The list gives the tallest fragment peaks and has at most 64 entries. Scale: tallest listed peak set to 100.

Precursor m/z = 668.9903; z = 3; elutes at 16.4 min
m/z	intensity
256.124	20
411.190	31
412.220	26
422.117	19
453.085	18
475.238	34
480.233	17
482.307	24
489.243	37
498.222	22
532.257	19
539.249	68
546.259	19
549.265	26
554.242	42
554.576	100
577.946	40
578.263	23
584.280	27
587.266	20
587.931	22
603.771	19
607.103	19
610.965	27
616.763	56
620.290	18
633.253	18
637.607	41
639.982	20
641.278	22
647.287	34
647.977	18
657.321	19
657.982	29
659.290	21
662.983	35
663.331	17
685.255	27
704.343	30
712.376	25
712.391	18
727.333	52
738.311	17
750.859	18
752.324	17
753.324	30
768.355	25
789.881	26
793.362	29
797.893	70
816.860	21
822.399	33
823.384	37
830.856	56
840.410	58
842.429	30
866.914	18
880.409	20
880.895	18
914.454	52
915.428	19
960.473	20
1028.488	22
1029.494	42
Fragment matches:
482.31 → y_4
712.39 → y_6
914.45 → y_8
1028.49 → y_9
797.89 → y_14^2
577.95 → y_15^3
610.97 → y_16^3
639.98 → y_17^3
411.19 → b_4
539.25 → b_5
727.33 → b_7
840.41 → b_8
489.24 → b_9^2
546.26 → b_10^2
647.29 → b_12^2
830.86 → b_15^2
880.41 → b_16^2
256.12 → b_3-H2O
822.40 → b_8-H2O
823.38 → b_8-NH3
960.47 → b_9-NH3
480.23 → b_9-H2O^2
753.32 → b_14-H2O^2
662.98 → prec-H2O^3
663.33 → prec-NH3^3
Best hit: SSVHQTSLHNSDTEHVVK
Confidence in the match: almost certain, 99%
Chemical formula: C83H133N27O31; Calculated mass: 2003.9661 Da; Error: -8.5 ppm; Intensity explained: 45%; Backbone bonds with an ion: 13 of 17; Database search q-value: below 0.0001; Neutral mass: 2003.949 Da; Peptide ends: one end was not made by the enzyme

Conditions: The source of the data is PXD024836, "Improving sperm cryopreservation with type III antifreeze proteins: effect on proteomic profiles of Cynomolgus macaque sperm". Sample details: organism: Macaca fascicularis; material: sperm. The proteins underwent trypsin digestion. Acquisition instrument: timsTOF Pro.